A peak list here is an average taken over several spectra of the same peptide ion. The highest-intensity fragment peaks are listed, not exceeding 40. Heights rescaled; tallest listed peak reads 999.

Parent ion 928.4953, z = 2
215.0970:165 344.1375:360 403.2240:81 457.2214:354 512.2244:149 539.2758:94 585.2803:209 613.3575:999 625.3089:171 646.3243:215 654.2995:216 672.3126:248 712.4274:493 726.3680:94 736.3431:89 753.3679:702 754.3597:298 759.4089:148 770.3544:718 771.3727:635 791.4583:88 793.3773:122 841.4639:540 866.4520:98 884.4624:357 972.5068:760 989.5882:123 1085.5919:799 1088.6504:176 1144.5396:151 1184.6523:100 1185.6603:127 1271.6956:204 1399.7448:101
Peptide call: DVEIQSVIMEVPDILR (99%)
Theoretical neutral mass: 1854.9761 Da
Bonds covered: 10 of 15
Peak labels: 215.0970 b2 | 344.1375 b3 | 457.2214 b4 | 585.2803 b5 | 613.3575 y5 | 654.2995 b6-H2O | 672.3126 b6 | 712.4274 y6 | 753.3679 b7-H2O | 754.3597 b7-NH3 | 771.3727 b7 | 841.4639 y7 | 866.4520 b8-H2O | 884.4624 b8 | 972.5068 y8 | 1085.5919 y9 | 1144.5396 b10 | 1184.6523 y10 | 1185.6603 y10 isotope | 1271.6956 y11 | 1399.7448 y12

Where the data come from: Sample organism: Zea mays. How were the ions fragmented? By CID.